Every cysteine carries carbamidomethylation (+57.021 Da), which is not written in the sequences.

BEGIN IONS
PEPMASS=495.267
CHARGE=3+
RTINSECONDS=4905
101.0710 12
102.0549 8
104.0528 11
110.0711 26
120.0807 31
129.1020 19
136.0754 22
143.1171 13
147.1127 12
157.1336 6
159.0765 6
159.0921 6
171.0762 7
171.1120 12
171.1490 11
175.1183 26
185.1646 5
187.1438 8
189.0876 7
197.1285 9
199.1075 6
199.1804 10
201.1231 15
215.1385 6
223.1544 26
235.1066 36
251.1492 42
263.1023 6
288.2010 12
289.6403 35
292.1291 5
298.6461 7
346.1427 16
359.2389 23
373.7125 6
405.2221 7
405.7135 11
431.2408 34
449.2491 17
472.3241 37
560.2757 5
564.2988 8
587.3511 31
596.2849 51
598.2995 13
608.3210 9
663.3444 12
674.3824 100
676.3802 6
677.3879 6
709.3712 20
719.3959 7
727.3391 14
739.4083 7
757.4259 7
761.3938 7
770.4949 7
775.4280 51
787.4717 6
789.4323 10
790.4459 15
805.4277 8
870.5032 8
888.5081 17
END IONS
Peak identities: 175.12 y1 +R, 288.20 y2 +L, 359.24 y3 +A, 472.32 y4 +L, 587.35 y5 +D, 674.38 y6 +S, 775.43 y7 +T, 888.51 y8 +L, 251.15 b2 +HL, 449.25 b4 +PT, 596.28 b5 +M[Oxidation], 298.65 b5^2, 709.37 b6 +L, 405.71 b7^2 +T, 757.43 y7-H2O, 870.50 y8-H2O, 608.32 y11-H2O^2, 431.24 b4-H2O, 289.64 b5-H2O^2, 223.15 a2, 171.08 int(TS-H2O), 171.11 int(PT-CO), 187.14 int(LT-CO), 189.09 int(TS), 197.13 int(LT-H2O), 199.11 int(PT), 215.14 int(LT), 346.14 int(PTM[Oxidation]), 560.28 int(PTM[Oxidation]LT), 104.05 imm(M), 110.07 imm(H)
Ranked matches: {"HLPTM[Oxidation]LTSDLALR": "99%"}
Molecular formula: C64H110N18O20S
Calculated mass: 1482.7864 Da

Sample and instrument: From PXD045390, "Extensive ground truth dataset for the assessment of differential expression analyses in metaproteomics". Digestion protease: trypsin. Instrument: Orbitrap Exploris 480 (fragmentation by HCD).